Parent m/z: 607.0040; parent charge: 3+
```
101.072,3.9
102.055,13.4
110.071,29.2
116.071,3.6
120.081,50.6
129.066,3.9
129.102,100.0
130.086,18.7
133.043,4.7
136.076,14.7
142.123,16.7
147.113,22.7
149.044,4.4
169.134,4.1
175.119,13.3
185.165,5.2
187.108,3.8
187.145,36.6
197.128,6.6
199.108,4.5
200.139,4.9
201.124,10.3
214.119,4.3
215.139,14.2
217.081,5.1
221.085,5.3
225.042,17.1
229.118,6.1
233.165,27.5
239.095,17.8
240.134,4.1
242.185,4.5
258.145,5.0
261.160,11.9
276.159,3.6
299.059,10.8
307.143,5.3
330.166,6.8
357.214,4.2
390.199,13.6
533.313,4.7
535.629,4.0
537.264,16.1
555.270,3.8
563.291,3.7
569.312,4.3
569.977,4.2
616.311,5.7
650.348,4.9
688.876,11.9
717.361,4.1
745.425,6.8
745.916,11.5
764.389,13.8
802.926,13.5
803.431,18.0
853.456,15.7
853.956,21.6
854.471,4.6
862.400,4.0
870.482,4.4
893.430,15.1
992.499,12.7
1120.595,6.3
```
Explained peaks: {"y1 +K": 147.11, "y2 +E": 276.16, "y3 +N": 390.20, "y4 +F": 537.26, "y5 +L": 650.35, "y6 +N": 764.39, "y7 +E": 893.43, "y8 +V": 992.50, "y9 +K": 1120.60, "y11(2+) +KQ": 688.88, "y12(2+) +L": 745.43, "y13(2+) +D": 802.93, "y14(2+) +T": 853.46, "b2 +IT": 215.14, "b3 +D": 330.17, "y1-18": 129.10, "y1-17": 130.09, "y2-18": 258.15, "y10-17(2+)": 616.31, "b2-18": 197.13, "a2": 187.15, "int(DLK)": 357.21, "Imm-Q": 101.07, "Imm-E": 102.06, "Imm-F": 120.08, "y13(2+) 13C": 803.43, "y14(2+) 13C": 853.96}
Peptide call: ITDLKQKVENLFNEK
Posterior probability: 99%
PTMs: none
Mass error: +0.8 ppm
Explained intensity: 61%
Measured neutral mass: 1817.990 Da
Order not fixed by the main ion series: K5-Q6

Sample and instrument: Origin (species): Homo sapiens. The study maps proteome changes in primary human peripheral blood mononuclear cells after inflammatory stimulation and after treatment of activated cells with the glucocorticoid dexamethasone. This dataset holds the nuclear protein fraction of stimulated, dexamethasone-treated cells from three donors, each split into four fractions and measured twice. Sample details: material: peripheral blood mononuclear cells; treatment: inflammatory stimulation plus dexamethasone; extract: nuclear proteins; method: Q Exactive LC-MS/MS. Digest: trypsin. Fragmentation used: HCD.